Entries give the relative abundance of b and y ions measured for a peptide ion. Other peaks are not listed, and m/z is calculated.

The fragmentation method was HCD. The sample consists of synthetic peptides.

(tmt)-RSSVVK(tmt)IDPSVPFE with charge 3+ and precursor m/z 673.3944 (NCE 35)
148.060/40 = y1;295.129/230 = y2;386.271/20 = b1;392.182/470 = y3;491.250/20 = y4;558.369/40 = b6++
614.911/30 = b7++;672.424/999 = b8++;675.335/20 = y6;720.951/20 = b9++;764.467/170 = b10++;814.001/80 = b11++

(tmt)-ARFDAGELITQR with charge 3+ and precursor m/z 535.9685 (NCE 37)
175.119/512 = y1;229.158/122 = b2++;302.692/24 = b3++;303.178/73 = y2;360.206/999 = b4++;395.724/49 = b5++
404.225/292 = y3;424.235/49 = b6++;488.756/682 = b7++;517.309/341 = y4;545.298/634 = b8++;601.840/244 = b9++
630.393/366 = y5;652.364/97 = b10++;716.393/97 = b11++;719.404/49 = b4;759.436/122 = y6;816.457/268 = y7
887.495/585 = y8;976.505/292 = b7;1089.589/195 = b8;1149.590/49 = y10;1202.673/24 = b9

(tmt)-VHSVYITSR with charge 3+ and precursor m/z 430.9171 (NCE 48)
175.119/290 = y1;233.652/340 = b2++;262.151/80 = y2;277.168/90 = b3++;329.239/999 = b1;363.199/170 = y3
466.298/300 = b2;476.283/110 = y4;553.330/110 = b3;639.346/90 = y5

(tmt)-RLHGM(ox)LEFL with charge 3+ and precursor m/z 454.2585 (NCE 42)
132.102/532 = y1;193.639/33 = b1++;279.170/185 = y2;318.711/261 = b3++;347.222/999 = b4++;386.271/141 = b1
420.739/988 = b5++;477.281/119 = b6++;499.355/65 = b2;521.297/22 = y4;541.803/98 = b7++;636.414/33 = b3
693.436/87 = b4;840.471/43 = b5

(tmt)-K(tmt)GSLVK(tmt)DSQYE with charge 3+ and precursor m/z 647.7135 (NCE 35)
148.060/304 = y1;294.218/261 = b1++;311.124/565 = y2;322.728/87 = b2++;366.244/391 = b3++;422.786/434 = b4++
472.321/999 = b5++;650.950/217 = b6++;708.463/521 = b7++;751.979/348 = b8++;816.008/869 = b9++;844.566/87 = b4
897.540/87 = b10++;998.499/217 = y6;1097.568/130 = y7

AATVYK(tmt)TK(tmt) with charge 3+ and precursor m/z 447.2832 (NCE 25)
143.081/50 = b2;244.129/80 = b3;343.198/20 = b4;376.276/130 = y1;417.794/240 = y3++;477.323/130 = y2
499.326/999 = y4++;548.860/230 = y5++;599.384/220 = y6++;634.903/20 = y7++

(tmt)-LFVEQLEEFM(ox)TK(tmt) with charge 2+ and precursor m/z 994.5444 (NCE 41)
343.254/949 = b1;376.276/649 = y1;477.323/310 = y2;490.323/999 = b2;589.391/460 = b3;624.359/20 = y3
718.434/539 = b4;771.427/20 = y4;846.492/500 = b5;959.576/200 = b6;1088.619/230 = b7;1217.661/160 = b8
1364.730/40 = b9

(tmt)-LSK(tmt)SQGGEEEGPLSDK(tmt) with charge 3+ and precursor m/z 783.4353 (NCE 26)
343.254/110 = b1;376.276/639 = y1;394.276/70 = b3++;394.739/120 = y5++;423.250/60 = y6++;430.286/30 = b2
437.792/40 = b4++;491.303/130 = y2;501.821/170 = b5++;530.332/70 = b6++;552.293/10 = y8++;558.843/50 = b7++
578.335/280 = y3;623.364/360 = b8++;687.885/440 = b9++;691.419/50 = y4;752.406/999 = b10++;780.917/589 = b11++
788.472/250 = y5;829.443/70 = b12++;845.493/460 = y6;885.986/200 = b13++;929.502/100 = b14++;960.010/20 = y14++
974.536/120 = y7;987.015/549 = b15++;1003.526/160 = y15++;1103.578/80 = y8;1232.621/20 = y9;1245.720/30 = b8
1289.642/20 = y10;1346.664/50 = y11;1374.763/20 = b9;1474.722/10 = y12;1503.806/30 = b10;1560.827/20 = b11

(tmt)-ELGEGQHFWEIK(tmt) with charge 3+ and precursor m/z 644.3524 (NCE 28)
359.213/20 = b1;376.276/240 = y1;472.297/20 = b2;476.279/20 = y5++;489.360/290 = y2;490.754/999 = b7++
529.318/10 = b3;544.808/160 = y6++;564.288/789 = b8++;618.402/440 = y3;637.348/80 = y8++;657.327/240 = b9++
658.361/130 = b4;715.382/40 = b5;721.849/360 = b10++;730.380/20 = y10++;778.391/80 = b11++;786.922/20 = y11++
804.482/689 = y4;843.441/390 = b6;951.550/250 = y5;980.500/70 = b7

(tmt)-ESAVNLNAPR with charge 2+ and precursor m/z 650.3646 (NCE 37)
175.119/190 = y1;272.172/330 = y2;343.209/130 = y3;359.213/410 = b1;446.245/210 = b2;457.252/90 = y4
517.282/509 = b3;570.336/100 = y5;616.350/509 = b4;684.379/170 = y6;730.393/999 = b5;783.447/150 = y7
843.477/360 = b6;854.484/170 = y8;941.516/629 = y9;957.520/430 = b7;1028.557/290 = b8

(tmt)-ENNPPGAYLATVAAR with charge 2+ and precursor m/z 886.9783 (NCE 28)
359.213/200 = b1;473.256/200 = b2;587.299/999 = b3;1089.605/200 = y11;1186.658/599 = y12